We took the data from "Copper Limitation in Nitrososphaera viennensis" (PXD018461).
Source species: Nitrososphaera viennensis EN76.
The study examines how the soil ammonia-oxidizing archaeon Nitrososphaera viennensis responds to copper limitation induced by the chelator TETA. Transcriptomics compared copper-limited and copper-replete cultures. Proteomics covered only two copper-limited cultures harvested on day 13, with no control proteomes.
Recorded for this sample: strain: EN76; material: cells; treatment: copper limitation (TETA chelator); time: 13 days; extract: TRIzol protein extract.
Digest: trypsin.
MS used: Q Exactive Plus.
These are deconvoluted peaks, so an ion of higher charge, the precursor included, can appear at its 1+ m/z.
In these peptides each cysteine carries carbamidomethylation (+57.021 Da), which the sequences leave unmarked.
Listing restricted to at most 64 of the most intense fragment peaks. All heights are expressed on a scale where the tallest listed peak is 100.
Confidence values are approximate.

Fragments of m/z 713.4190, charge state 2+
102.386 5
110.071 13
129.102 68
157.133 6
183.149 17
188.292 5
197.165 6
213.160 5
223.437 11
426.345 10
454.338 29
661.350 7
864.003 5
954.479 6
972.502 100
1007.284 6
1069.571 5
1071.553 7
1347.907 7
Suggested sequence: KILVPVDGSPVSSK
Match confidence: 60%
Observed mass: 1424.823 Da
Fragment assignments:
ion	m/z
y1-H2O	129.10
int(LV)	213.16
a4	426.35
b4	454.34
y7	661.35
y10-H2O	954.48
y10	972.50
y11	1071.55